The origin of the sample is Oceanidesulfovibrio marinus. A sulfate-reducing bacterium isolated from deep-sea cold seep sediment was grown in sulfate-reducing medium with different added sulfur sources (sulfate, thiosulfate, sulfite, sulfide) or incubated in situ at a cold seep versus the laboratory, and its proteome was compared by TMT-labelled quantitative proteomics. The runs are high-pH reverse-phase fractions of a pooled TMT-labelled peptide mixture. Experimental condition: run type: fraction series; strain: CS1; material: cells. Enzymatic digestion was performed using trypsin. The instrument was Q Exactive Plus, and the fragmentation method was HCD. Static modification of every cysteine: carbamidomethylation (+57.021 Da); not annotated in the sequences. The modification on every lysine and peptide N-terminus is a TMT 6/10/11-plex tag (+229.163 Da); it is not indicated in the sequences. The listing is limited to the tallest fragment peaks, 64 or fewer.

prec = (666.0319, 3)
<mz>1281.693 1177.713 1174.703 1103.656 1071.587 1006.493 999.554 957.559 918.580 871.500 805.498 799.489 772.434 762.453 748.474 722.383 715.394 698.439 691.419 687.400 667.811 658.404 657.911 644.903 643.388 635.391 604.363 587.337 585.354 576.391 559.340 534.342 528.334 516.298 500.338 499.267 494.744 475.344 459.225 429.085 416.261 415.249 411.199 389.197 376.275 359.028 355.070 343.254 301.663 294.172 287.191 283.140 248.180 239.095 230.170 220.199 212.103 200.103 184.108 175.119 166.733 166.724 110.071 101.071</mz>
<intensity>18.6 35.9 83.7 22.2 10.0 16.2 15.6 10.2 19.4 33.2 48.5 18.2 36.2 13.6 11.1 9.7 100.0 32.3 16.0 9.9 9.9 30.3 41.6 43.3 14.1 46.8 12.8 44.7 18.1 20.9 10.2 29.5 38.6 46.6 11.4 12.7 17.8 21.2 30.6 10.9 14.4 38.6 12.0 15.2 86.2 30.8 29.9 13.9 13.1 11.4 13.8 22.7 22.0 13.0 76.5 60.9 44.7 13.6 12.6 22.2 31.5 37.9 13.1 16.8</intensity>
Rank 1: ASQAQPNAQVEQVLQR - confident
Mods: only the fixed ones
Elemental formula: C81[13C]4H143N26[15N]O28
Matched intensity: 29%
Cleavages seen: 9 of 15
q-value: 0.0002
Precursor neutral mass: 1995.074 Da
What each peak is: 101.071 immonium Q | 175.119 y1 | 230.170 cleaved tag | 283.140 internal PNA | 411.199 internal AQPN | 416.261 y3 | 499.267 b3-NH3 | 516.298 b3 | 559.340 a4 | 587.337 b4 | 643.388 y5 | 687.400 a5 | 715.394 b5 | 772.434 y6 | 871.500 y7 | 999.554 y8 | 1281.693 y11
Probable second peptide in the scan: GQLGLTGTK (2+, m/z 666.92): 376.275 y1 | 415.249 b2 | 528.334 b3 | 534.342 y3 | 585.354 b4 | 635.391 y4 | 698.439 b5 | 748.474 y5 | 799.489 b6 | 805.498 y6 | 918.580 y7 | 957.559 b8